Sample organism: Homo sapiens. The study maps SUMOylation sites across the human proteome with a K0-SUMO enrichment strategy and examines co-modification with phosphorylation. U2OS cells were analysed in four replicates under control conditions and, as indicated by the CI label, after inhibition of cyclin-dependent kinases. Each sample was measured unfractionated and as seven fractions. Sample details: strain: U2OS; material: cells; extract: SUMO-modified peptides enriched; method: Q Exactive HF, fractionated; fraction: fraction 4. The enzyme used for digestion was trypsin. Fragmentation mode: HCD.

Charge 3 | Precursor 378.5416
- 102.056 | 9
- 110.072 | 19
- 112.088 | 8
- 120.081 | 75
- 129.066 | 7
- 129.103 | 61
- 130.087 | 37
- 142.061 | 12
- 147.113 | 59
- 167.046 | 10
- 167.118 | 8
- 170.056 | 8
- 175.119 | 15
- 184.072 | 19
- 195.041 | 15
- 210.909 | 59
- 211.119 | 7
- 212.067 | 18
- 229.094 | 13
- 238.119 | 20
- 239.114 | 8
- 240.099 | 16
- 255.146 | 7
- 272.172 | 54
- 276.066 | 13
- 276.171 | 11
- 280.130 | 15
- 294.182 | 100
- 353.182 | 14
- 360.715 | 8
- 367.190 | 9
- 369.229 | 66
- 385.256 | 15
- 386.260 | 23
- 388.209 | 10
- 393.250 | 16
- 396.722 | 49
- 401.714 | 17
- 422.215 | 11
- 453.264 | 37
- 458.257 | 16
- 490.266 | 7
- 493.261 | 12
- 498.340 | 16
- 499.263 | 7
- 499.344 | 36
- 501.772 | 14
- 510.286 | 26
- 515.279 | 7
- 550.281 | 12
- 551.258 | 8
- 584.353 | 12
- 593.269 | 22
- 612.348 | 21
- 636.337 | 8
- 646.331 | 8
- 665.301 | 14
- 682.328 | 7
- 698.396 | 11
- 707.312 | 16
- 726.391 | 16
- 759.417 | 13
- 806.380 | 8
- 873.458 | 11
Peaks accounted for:
E immonium	102.056
R-NH3 immonium	112.088
F immonium	120.081
y1-H2O	129.103
y1-NH3	130.087
y1	147.113
b2-NH3	212.067
b2	229.094
y2-H2O	276.171
y2	294.182
y6-NH3^2	388.209
y3	393.250
y6^2	396.722
y7^2	453.264
y4-NH3	490.266
internal-RENV	499.263
y8-NH3^2	501.772
y8^2	510.286
y5	636.337
Likeliest peptide: NNIRENVFK (0.99)
Precursor mass error: +3.6 ppm
Share of listed intensity explained: 43%
Protein: Breast cancer type 1 susceptibility protein (BRCA1, P38398)
Protein positions: 1029-1037
Species: Homo sapiens
Precursor neutral mass: 1132.603 Da